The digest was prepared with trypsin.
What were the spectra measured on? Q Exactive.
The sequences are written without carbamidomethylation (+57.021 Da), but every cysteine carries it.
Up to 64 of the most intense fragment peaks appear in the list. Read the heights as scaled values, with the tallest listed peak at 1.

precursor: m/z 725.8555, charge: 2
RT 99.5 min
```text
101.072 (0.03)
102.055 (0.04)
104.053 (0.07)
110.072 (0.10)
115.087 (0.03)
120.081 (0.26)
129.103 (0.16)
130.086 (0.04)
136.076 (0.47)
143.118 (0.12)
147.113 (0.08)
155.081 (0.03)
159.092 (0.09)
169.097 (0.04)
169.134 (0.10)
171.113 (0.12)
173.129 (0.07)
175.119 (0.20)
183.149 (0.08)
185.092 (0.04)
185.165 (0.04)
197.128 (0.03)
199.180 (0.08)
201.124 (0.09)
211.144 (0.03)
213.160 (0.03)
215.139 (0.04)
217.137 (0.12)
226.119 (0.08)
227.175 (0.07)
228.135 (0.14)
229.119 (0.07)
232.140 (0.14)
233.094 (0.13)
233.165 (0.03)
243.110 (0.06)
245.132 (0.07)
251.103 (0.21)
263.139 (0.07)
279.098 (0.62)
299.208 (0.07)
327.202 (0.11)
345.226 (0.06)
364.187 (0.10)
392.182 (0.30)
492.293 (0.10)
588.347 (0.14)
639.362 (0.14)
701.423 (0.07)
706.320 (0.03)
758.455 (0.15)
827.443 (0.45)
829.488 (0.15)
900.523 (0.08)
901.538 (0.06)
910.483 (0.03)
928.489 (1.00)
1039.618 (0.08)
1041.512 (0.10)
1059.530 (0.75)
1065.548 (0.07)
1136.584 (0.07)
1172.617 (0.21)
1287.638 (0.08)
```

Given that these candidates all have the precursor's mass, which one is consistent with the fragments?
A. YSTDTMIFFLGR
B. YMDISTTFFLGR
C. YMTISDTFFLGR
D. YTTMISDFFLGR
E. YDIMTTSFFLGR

Which one? E, YDIMTTSFFLGR.

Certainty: 0.99
Annotation: 928.489 (y8), 1059.530 (y9), 279.098 (b2), 136.076 (immonium Y), 827.443 (y7), 392.182 (b3), 120.081 (immonium F), 1172.617 (y10), 251.103 (a2), 175.119 (y1), 232.140 (y2), 639.362 (y5), 233.094 (int MT), 171.113 (int LG), 143.118 (int LG-28), 217.137 (int IM-28), 364.187 (a3), 492.293 (y4), 1041.512 (y9-18), 201.124 (int DI-28), 1287.638 (y11), 229.119 (int DI), 245.132 (int IM), 104.053 (immonium M), 345.226 (y3), 910.483 (y8-18)